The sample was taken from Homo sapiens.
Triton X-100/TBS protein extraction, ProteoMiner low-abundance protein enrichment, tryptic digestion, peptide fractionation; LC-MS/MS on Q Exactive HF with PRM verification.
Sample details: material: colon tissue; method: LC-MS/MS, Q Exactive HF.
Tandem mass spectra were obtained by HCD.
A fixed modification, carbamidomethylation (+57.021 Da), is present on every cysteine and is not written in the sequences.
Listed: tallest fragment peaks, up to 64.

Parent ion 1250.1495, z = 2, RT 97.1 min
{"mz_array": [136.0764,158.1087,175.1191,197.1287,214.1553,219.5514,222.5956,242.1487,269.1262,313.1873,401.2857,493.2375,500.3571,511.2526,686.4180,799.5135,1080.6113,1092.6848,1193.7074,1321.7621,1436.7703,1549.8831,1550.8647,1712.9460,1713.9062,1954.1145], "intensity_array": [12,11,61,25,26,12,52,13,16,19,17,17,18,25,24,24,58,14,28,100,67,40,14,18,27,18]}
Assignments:
175.1191: y1
401.2857: y3
500.3571: y4
686.4180: y6
799.5135: y7
1080.6113: y10
1193.7074: y11
1321.7621: y13
1436.7703: y14
1549.8831: y15
1712.9460: y16
242.1487: b2
313.1873: b3
511.2526: b5-NH3
214.1553: a2
136.0764: immonium Y
Peptide candidates:
- QLANTEEYIDGALSGHLGEVLIR with an M+1 precursor: highly likely
Mods: none
From protein: Small nuclear ribonucleoprotein F (SNRPF, P62306)
Species: Homo sapiens
Observed mass: 2498.284 Da (M+1 peak)